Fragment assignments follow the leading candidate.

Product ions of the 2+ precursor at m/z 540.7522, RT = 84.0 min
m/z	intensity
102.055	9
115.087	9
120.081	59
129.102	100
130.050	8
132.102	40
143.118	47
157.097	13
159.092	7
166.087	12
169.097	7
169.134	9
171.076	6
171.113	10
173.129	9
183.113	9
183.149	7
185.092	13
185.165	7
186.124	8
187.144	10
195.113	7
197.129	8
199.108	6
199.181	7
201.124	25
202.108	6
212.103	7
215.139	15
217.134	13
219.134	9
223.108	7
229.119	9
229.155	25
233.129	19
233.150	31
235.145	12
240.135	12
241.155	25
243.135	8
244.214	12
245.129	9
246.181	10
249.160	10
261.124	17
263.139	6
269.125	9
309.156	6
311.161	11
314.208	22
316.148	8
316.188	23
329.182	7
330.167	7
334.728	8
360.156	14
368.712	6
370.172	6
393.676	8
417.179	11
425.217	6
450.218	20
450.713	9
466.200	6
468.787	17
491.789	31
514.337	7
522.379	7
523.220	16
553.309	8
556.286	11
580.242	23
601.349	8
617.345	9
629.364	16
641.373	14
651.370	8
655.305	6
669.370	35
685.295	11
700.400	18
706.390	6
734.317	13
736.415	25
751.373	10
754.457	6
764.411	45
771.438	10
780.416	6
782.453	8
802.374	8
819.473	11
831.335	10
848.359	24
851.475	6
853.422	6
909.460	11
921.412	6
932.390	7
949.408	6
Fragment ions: 120.08 Imm-F; 132.10 y1; 212.10 int(GPG); 215.14 y2-H2O; 233.13 a2; 233.15 y2; 261.12 b2; 269.13 int(PGN); 329.18 y3-H2O; 330.17 y3-NH3; 360.16 int(PFD); 370.17 int(PGNT); 417.18 int(PFDG); 523.22 b4; 580.24 b5; 655.31 y7-H2O; 734.32 b7; 802.37 y8-H2O; 831.34 b8-NH3; 848.36 b8; 921.41 a9; 932.39 b9-NH3; 949.41 b9
Assignment: YPFDGPGNTL (prob. 99%)
Calculated mass: 1079.4924 Da
Matched intensity: 26%
Bond coverage: 6 of 9
From protein: Matrilysin (MMP7, P09237)
Residues the ladder does not order: Y1-P2, F3-D4, P6-G7

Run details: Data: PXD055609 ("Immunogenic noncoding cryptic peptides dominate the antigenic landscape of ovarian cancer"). This sample is of Homo sapiens origin. Sample conditions: clinical group: metastatic ovarian cancer; extract: HLA class I immunopeptidome. Sample preparation did not include digestion with a protease. The peptide ions were fragmented by HCD; the mass spectrometer was Orbitrap Eclipse.